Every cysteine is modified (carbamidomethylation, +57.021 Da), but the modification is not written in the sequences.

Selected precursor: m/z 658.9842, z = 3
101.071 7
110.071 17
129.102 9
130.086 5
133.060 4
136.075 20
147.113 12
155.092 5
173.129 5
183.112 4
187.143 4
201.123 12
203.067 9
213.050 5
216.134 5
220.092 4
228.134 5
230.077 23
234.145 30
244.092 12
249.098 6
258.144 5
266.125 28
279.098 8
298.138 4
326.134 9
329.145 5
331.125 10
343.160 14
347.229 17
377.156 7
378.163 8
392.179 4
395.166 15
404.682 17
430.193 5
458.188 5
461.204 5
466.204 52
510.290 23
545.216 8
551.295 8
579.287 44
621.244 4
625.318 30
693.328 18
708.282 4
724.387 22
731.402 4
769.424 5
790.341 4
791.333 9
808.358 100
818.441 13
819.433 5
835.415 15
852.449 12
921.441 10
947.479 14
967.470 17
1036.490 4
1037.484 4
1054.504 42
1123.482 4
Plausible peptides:
1. HQEALNDLSDQVDYLSK | near certain, 99%
Chemical formula: C84H131N23O32
Mass error: -1.2 ppm
Backbone bonds with an ion: 15 of 16
What each peak is:
- 101.071: immonium Q
- 110.071: immonium H
- 129.102: y1-H2O
- 130.086: y1-NH3
- 136.075: immonium Y
- 147.113: y1
- 173.129: int(LS-CO)
- 183.112: int(LS-H2O)
- 201.123: int(LS)
- 203.067: int(SD)
- 216.134: y2-H2O
- 228.134: int(LN)
- 230.077: int(ND)
- 234.145: y2
- 244.092: int(DQ)
- 249.098: b2-NH3
- 266.125: b2
- 279.098: int(DY)
- 329.145: int(QEA)
- 331.125: int(SDQ)
- 343.160: int(LND)
- 347.229: y3
- 377.156: b3-H2O
- 378.163: int(VDY)
- 392.179: int(DYL)
- 395.166: b3
- 404.682: b7(2+)
- 430.193: int(NDLS)
- 458.188: int(DQVD)
- 466.204: b4
- 510.290: y4
- 551.295: a5
- 579.287: b5
- 625.318: y5
- 693.328: b6
- 724.387: y6
- 790.341: b7-H2O
- 791.333: b7-NH3
- 808.358: b7
- 835.415: y7-NH3
- 852.449: y7
- 921.441: b8
- 967.470: y8
- 1036.490: y9-H2O
- 1037.484: y9-NH3
- 1054.504: y9

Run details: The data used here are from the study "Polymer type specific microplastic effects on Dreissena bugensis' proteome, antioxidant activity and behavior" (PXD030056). Sample species: Dreissena rostriformis bugensis. Conditions of this sample: material: digestive gland. The proteins were cleaved with trypsin. For these measurements the instrument was Q Exactive HF-X.